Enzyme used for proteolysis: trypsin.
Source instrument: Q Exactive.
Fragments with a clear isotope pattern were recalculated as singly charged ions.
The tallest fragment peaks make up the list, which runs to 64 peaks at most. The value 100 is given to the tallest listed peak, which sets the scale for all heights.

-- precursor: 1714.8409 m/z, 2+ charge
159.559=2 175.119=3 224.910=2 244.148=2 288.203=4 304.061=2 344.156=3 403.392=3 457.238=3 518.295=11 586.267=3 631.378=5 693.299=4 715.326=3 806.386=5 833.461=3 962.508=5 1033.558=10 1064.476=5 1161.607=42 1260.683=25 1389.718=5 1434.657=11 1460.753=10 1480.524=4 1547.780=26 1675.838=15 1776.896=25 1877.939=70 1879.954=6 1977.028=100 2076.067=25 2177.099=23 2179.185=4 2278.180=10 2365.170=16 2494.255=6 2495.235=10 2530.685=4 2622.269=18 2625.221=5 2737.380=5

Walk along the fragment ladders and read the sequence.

The 2+ precursor ion, m/z 1714.8409, has neutral mass 3427.667 Da.

From a start of water plus a proton (19.018), the y ions read from the C-terminal end:
y1 175.119: +156.101 = R
y2 288.203: +113.084 = L/I
y4 518.295: +230.092 = a gap that may be E + T, or M + V (this step gives no order)
y5 631.378: +113.083 = L/I
y7 833.461: +202.083 = a gap that may be A + M, or C + V, or T + T (this step gives no order)
y8 962.508: +129.047 = E
y9 1033.558: +71.050 = A
y? 1161.607: +128.049 = a gap that may be Q, or A + G (this step gives no order)
y? 1260.683: +99.076 = V
y? 1389.718: +129.035 = E
y? 1460.753: +71.035 = A
y? 1547.780: +87.027 = S
y? 1675.838: +128.058 = Q
y? 1776.896: +101.058 = T
y? 1877.939: +101.043 = T
y? 2076.067: +198.128 = a gap consistent with V + V
y? 2177.099: +101.032 = T
y? 2365.170: +188.071 = a gap that may be G + M, or S + T (this step gives no order)
The last y ion falls 1063.50 short of MH+, which corresponds to residues left unassigned

Here is the b series, read from the N-terminus and starting from a proton (1.007):
b? 693.299: +692.292 = residues left unassigned
b? 806.386: +113.087 = L/I
b? 1064.476: +258.090 = a gap consistent with E + E

So far the sequence reads {692.292}L{258.090}{188.071}T{198.128}TTQSAEV{128.049}AE{202.083}L{230.092}LR, with masses in place of the unread parts. Each L may be isoleucine.

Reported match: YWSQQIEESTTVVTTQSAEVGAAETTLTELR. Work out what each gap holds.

- YWSQQ: calculated 692.292, observed 692.292
- EE: calculated 258.085, observed 258.090
- ST: calculated 188.080, observed 188.071
- VV: calculated 198.137, observed 198.128
- GA: calculated 128.059, observed 128.049
- TT: calculated 202.095, observed 202.083
- TE: calculated 230.090, observed 230.092
The peptide's calculated mass is 3427.663 Da.

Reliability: near certain
Fragment matches: y1 = 175.12, y2 = 288.20, int SQQ = 344.16, int SQQI = 457.24, y4 = 518.30, y5 = 631.38, b5 = 693.30, b6 = 806.39, y7 = 833.46, y8 = 962.51, y9 = 1033.56, b8 = 1064.48, y11 = 1161.61, y12 = 1260.68, y13 = 1389.72, b12-H2O = 1434.66, y14 = 1460.75, y15 = 1547.78, y16 = 1675.84, y17 = 1776.90, y18 = 1877.94, y19 = 1977.03, y20 = 2076.07, y21 = 2177.10, y22 = 2278.18, y23 = 2365.17, y24 = 2494.26